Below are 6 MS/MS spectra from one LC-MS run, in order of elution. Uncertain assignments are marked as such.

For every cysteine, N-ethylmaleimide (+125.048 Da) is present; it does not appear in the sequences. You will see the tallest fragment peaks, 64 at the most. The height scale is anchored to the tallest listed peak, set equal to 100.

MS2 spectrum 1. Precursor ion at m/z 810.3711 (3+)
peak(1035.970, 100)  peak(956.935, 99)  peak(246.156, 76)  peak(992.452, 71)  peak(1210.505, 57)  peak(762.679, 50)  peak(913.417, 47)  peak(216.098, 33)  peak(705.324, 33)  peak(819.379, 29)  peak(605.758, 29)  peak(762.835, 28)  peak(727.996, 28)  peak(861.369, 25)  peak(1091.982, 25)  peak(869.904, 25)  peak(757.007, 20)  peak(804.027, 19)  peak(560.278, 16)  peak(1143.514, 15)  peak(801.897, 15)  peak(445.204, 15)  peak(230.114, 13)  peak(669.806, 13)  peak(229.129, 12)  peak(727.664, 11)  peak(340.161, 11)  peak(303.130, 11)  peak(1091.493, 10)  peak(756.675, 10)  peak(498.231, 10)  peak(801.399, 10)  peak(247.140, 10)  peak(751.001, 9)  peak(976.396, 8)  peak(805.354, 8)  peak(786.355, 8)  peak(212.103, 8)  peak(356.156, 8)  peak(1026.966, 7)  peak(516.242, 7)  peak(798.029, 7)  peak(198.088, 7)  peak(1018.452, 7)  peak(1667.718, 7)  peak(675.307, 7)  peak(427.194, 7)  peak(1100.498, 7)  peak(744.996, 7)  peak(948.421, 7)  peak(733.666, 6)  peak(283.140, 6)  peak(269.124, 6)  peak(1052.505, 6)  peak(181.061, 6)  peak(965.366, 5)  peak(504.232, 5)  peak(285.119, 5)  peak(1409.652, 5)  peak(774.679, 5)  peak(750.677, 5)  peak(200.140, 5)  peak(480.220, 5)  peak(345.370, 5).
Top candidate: AASQSASSTIDAKPHDGEDAAGDAR picked at isotope +1, probability 99%
Modified residues: none
Bond coverage: 18 of 24
Measured neutral mass: 2428.091 Da (M+1 peak)
What each peak is:
ion	m/z
y21^2	1035.970
y19^2	956.935
y2	246.156
y20^2	992.452
y12	1210.505
y23^3	762.679
y18^2	913.417
SQ internal	216.098
y14^2	705.324
y16^2	819.379
y12^2	605.758
y15^2	762.835
y9	861.369
b23^2	1091.982
y17^2	869.904
prec-H2O^3	804.027
y6	560.278
y23^2	1143.514
b5	445.204
b3	230.114
y13^2	669.806
y2-NH3	229.129
b4-H2O	340.161
SQS internal	303.130
y22-NH3^2	1091.493
b6-H2O	498.231
y10	976.396
y24^3	786.355
b3-H2O	212.103
y21-H2O^2	1026.966
b6	516.242
SQ-H2O internal	198.088
y7	675.307
b5-H2O	427.194
y19-NH3^2	948.421
y22^3	733.666
SQS-H2O internal	285.119
y14	1409.652
AK internal	200.140

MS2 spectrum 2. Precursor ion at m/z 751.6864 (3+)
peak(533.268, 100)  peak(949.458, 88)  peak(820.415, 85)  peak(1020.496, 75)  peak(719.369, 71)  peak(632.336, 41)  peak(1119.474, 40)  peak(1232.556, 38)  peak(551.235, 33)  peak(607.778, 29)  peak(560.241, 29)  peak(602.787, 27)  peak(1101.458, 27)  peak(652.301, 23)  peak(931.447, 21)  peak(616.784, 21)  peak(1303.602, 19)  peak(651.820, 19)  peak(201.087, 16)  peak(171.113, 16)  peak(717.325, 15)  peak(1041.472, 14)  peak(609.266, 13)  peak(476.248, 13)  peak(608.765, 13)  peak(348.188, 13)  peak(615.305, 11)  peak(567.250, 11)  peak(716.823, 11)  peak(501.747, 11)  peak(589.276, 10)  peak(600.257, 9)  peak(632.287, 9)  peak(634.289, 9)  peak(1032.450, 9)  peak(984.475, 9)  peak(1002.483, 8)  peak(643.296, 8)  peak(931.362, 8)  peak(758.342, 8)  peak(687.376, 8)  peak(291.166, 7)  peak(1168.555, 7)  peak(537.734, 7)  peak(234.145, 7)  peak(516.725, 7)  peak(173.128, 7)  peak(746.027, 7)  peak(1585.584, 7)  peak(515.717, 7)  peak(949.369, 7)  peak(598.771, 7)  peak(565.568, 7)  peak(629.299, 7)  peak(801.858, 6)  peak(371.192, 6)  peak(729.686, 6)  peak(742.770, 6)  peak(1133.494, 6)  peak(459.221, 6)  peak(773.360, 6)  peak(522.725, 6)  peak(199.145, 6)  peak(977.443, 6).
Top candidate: AVDM(ox)RPSDSGSLAETSVGQGGSK picked at isotope +1, probability 99%
Modified residues: oxidation on M4
Bond coverage: 15 of 22
Measured neutral mass: 2252.037 Da (M+1 peak)
What each peak is:
ion	m/z
y6	533.268
y10	949.458
y9	820.415
y11	1020.496
y8	719.369
y7	632.336
b11	1119.474
b12	1232.556
b11-H2O^2	551.235
b12-H2O^2	607.778
b11^2	560.241
b11-H2O	1101.458
b13^2	652.301
y10-H2O	931.447
b12^2	616.784
b13	1303.602
AE internal	201.087
b2	171.113
b14^2+i	717.325
y21^2	1041.472
y5	476.248
y4	348.188
y7-NH3	615.305
b14^2	716.823
y11-H2O^2	501.747
b5	589.276
b10	1032.450
y11-H2O	1002.483
b13-H2O^2	643.296
b15-H2O^2	758.342
y3	291.166
b12-CH4SO	1168.555
y2	234.145
b10^2	516.725
b16-H2O^2	801.858
y5-NH3	459.221
b7	773.360

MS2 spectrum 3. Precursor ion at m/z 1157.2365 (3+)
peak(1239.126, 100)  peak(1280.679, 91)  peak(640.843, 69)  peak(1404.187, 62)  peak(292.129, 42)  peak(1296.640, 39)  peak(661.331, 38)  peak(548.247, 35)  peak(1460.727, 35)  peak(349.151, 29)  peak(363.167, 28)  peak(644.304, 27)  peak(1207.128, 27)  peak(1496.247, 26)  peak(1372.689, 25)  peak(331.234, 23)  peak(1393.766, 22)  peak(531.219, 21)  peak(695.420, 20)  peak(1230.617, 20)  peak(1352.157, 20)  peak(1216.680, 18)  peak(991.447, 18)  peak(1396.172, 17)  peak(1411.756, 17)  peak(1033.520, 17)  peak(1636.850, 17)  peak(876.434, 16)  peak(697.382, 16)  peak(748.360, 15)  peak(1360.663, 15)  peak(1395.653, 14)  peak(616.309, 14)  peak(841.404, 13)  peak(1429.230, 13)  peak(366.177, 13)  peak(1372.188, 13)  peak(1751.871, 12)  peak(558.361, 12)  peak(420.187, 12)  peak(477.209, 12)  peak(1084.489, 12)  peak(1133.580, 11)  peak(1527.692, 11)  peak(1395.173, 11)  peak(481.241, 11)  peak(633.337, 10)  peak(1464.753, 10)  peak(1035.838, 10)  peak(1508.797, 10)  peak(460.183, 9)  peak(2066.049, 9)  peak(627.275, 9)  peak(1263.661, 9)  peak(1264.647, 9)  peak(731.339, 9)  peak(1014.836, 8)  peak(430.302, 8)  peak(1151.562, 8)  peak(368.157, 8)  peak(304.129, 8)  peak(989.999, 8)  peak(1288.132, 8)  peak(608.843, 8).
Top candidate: GQYQALSQDPNSLSNLDQDLPNNM(ox)IHQVAIK picked at isotope +2, probability 98%
Modified residues: oxidation on M24
Bond coverage: 19 of 30
Measured neutral mass: 3468.688 Da (M+2 peak)
What each peak is:
ion	m/z
y22^2	1239.126
y11	1280.679
y11^2	640.843
y25^2	1404.187
QY internal	292.129
y23^2	1296.640
b6	661.331
b5	548.247
y26^2	1460.727
b3	349.151
YQA internal	363.167
b6-NH3	644.304
y22-CH4SO^2	1207.128
y27^2	1496.247
y25-CH4SO^2+i	1372.689
y3	331.234
y12	1393.766
b5-NH3	531.219
y6	695.420
y22-NH3^2	1230.617
y24-NH3^2	1352.157
y11-CH4SO	1216.680
b9	991.447
y18^2	1033.520
y14	1636.850
y12^2	697.382
b7	748.360
y24^2	1360.663
y25-CH4SO^2	1372.188
y15	1751.871
y5	558.361
QYQ internal	420.187
b4	477.209
y20^2	1133.580
y25-H2O^2	1395.173
a6	633.337
y13	1508.797
b4-NH3	460.183
y18	2066.049
y11-NH3	1263.661
y23-CH4SO^2	1264.647
b7-NH3	731.339
y4	430.302
y17^2	989.999
y23-NH3^2	1288.132
y11-CH4SO^2	608.843

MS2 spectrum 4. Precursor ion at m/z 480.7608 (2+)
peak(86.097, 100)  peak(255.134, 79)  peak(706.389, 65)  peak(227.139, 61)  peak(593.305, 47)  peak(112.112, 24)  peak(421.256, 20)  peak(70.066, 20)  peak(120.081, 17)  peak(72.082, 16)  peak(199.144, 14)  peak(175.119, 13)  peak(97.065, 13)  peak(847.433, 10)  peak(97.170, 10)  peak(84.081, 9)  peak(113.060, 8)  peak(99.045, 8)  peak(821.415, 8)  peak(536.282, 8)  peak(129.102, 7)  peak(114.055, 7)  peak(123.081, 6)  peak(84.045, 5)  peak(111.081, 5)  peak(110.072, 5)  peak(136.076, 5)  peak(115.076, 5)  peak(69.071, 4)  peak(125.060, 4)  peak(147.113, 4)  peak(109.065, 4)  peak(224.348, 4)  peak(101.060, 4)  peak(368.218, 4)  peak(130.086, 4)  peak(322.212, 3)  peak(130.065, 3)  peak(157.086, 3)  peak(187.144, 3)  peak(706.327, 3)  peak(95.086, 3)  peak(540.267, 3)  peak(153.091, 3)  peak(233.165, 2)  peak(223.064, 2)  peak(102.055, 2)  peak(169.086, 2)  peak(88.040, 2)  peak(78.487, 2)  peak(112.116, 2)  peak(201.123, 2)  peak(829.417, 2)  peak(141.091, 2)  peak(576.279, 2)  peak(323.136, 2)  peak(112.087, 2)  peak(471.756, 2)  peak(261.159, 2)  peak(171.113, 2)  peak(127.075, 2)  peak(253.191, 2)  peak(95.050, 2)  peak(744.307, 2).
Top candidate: (+26)-IDLGDFVR, probability 80%
Measured neutral mass: 959.507 Da
What each peak is:
ion	m/z
imm(L/I)	86.097
b2	255.134
y6	706.389
a2	227.139
y5	593.305
a1	112.112
y3	421.256
imm(F)	120.081
imm(V)	72.082
y1	175.119
y7	821.415
y4	536.282
b3	368.218
b5	540.267
imm(D)	88.040
y5-NH3	576.279
imm(R-NH3)	112.087
prec-H2O^2	471.756
LG internal	171.113

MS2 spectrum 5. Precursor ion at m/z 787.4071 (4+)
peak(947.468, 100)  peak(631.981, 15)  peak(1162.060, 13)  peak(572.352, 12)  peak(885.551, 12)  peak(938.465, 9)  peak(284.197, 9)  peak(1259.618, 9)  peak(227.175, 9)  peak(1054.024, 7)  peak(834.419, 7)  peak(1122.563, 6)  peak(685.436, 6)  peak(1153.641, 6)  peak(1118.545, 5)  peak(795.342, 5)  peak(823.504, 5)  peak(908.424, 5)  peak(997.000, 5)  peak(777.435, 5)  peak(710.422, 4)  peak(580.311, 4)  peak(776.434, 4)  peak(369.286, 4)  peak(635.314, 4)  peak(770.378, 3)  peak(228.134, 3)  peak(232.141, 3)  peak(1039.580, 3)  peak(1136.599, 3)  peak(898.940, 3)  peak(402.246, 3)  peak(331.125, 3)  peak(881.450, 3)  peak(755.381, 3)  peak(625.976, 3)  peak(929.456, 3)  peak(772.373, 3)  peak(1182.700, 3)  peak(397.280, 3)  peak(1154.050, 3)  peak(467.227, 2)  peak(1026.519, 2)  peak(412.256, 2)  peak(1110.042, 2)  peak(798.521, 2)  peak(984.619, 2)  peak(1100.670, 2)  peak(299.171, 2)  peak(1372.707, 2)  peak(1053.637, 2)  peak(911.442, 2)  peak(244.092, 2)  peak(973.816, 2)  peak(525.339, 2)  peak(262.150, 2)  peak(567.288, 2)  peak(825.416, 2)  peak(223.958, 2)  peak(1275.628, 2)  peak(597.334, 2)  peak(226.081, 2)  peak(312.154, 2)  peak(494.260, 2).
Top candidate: ILGLGAANLSENVPEGTHLHTLLCSGTFR picked at isotope +1, probability 99%
Modified residues: only the fixed ones
Bond coverage: 20 of 28
Measured neutral mass: 3145.599 Da (M+1 peak)
What each peak is:
ion	m/z
y16^2	947.468
y16^3	631.981
y20^2	1162.060
y16-H2O^2	938.465
b3	284.197
y10	1259.618
b2	227.175
y18^2	1054.024
y14^2	834.419
y9	1122.563
y19^2	1118.545
y6	795.342
b9	823.504
y7	908.424
y17^2	997.000
b8	710.422
a4	369.286
PEGTHL internal	635.314
NL internal	228.134
b11	1039.580
b12-NH3	1136.599
y15^2	898.940
SEN internal	331.125
y12^2	755.381
b4	397.280
y19-NH3^2	1110.042
ANL internal	299.171
y11	1372.707
EN internal	244.092
y27^3	973.816
b6	525.339
y5	567.288
y14-H2O^2	825.416
y22^2	1275.628
EN-H2O internal	226.081

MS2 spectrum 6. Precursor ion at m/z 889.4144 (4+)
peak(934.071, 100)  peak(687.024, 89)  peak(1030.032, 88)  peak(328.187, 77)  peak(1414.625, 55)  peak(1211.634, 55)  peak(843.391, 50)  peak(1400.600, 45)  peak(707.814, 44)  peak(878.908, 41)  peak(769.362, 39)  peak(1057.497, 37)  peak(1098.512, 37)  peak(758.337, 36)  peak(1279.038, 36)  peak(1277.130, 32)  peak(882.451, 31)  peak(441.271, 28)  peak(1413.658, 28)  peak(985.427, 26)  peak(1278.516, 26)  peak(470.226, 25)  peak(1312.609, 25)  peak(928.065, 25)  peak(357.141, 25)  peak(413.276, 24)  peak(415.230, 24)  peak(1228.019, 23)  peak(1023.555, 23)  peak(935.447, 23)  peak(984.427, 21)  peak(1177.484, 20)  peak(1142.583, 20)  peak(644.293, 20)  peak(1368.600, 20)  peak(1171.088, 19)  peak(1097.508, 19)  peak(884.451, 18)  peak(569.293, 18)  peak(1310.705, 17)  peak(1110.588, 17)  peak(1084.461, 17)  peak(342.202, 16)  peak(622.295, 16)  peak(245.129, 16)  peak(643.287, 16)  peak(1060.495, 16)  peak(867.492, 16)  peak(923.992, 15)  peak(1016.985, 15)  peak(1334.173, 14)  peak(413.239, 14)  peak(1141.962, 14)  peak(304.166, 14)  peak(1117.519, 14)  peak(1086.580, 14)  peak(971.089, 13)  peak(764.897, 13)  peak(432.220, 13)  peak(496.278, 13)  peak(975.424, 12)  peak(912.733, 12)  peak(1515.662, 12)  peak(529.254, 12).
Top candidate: LVDIIAEPFTTADAM(ox)ELFDKQENNHYCER picked at isotope +1, probability 90%
Modified residues: oxidation on M15
Bond coverage: 7 of 28
Measured neutral mass: 3553.628 Da (M+1 peak)
What each peak is:
ion	m/z
y22^3	934.071
b3	328.187
y22^2	1400.600
b4	441.271
a4	413.276
y19^2	1228.019
y18^2	1177.484
y22-CH4SO^2	1368.600
y16^2	1084.461
y14^2	975.424

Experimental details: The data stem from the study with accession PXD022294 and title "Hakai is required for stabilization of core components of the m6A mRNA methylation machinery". Source organism: Drosophila melanogaster. Recorded for this sample: strain: S2R+; material: cells; genotype: control knockdown (lacZ dsRNA). Digestion enzyme: trypsin. Fragmentation by HCD; spectra measured on Q Exactive Plus.